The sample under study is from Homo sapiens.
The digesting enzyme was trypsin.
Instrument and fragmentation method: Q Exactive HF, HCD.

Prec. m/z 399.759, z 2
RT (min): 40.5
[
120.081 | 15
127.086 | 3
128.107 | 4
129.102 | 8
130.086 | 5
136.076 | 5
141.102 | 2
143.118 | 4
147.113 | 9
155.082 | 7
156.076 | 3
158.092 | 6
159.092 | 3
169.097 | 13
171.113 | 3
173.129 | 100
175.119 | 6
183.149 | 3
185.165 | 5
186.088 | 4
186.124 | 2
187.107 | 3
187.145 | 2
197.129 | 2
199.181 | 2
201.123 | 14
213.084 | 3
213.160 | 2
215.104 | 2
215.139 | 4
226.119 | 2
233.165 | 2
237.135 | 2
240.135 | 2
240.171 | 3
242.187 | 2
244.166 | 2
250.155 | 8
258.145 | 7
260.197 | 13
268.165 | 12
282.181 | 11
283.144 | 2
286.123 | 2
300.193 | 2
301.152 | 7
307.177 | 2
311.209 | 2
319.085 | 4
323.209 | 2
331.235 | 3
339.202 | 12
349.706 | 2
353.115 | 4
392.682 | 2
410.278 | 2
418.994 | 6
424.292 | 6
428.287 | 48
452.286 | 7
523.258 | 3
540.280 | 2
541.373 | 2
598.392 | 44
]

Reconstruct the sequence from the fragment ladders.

Neutral precursor mass: 797.503 Da, from m/z 399.759 at charge 2+.

y series from the C-terminal end, starting value H2O + H+ (19.018):
y1 147.113: +128.095 = K
y2 260.197: +113.084 = L/I
y3 331.235: +71.038 = A
y4 428.287: +97.052 = P
y5 541.373: +113.086 = L/I
y6 598.392: +57.019 = G
Final y -> MH+: 200.12 = a gap (could be L/I + S, or T + V, in either order)

For the b series, read from the N-terminus and start from a proton (1.007):
b2 201.123: +200.116 = a gap (could be L/I + S, or T + V, in either order)
b3 258.145: +57.022 = G

Result: {200.116}GLPALK, incomplete where a mass is shown. Leu and Ile weigh the same, so both are written L.

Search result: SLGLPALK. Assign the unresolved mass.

200.116 Da is SL, whose residues add up to 200.116.
Whole peptide: calculated 797.501 Da, measured 797.503.

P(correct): 99%
Assigned peaks:
y1-18 129.102
y1-17 130.086
internal-PA-28 141.102
internal-LG-28 143.118
y1 147.113
internal-PA 169.097
internal-LG 171.113
a2 173.129
b2 201.123
b3-18 240.135
y2-18 242.187
b3 258.145
y2 260.197
internal-GLP 268.165
internal-LPA 282.181
y3 331.235
internal-GLPA 339.202
y4-18 410.278
y4 428.287
y5 541.373
y6 598.392